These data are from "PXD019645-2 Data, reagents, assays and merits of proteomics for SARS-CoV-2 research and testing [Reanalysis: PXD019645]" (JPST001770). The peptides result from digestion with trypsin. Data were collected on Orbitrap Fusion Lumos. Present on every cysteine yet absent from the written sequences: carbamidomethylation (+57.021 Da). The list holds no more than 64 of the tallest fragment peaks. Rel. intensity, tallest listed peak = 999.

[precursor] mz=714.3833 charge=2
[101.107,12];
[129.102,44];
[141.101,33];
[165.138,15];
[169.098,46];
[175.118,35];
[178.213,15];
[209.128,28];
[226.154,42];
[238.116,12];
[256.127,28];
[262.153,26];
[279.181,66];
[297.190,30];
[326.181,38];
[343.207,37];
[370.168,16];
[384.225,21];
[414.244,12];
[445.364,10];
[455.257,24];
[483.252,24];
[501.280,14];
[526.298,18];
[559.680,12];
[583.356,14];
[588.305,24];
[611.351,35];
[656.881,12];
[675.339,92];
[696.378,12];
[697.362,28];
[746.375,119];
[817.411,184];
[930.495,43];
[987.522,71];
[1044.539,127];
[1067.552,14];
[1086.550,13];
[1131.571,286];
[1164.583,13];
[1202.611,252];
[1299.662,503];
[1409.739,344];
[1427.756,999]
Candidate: KPASGGLAASSSAPAR
Confidence: secure, 99%
Molecular formula: C59H102N20O21; Calculated monoisotopic mass: 1426.7528 Da; Mass error: -0.6 ppm; Explained intensity: 85%; Bonds covered: 14 of 15; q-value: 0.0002; Measured neutral mass: 1426.752 Da; Order taken from the database: P14-A15
Explained peaks:
a1 101.107
internal PA-CO 141.101
internal PA 169.098
y1 175.118
b2-NH3 209.128
b2 226.154
internal PAS-H2O 238.116
internal PAS 256.127
b3-H2O 279.181
b3 297.190
y3-NH3 326.181
y3 343.207
internal PASGG 370.168
b4 384.225
y4 414.244
internal PASGGL 483.252
y5 501.280
a7 583.356
y6 588.305
b7 611.351
y7 675.339
y8 746.375
y9 817.411
y10 930.495
y11 987.522
y12 1044.539
b13-H2O 1067.552
y13 1131.571
b14-H2O 1164.583
y14 1202.611
y15 1299.662
precursor 1427.756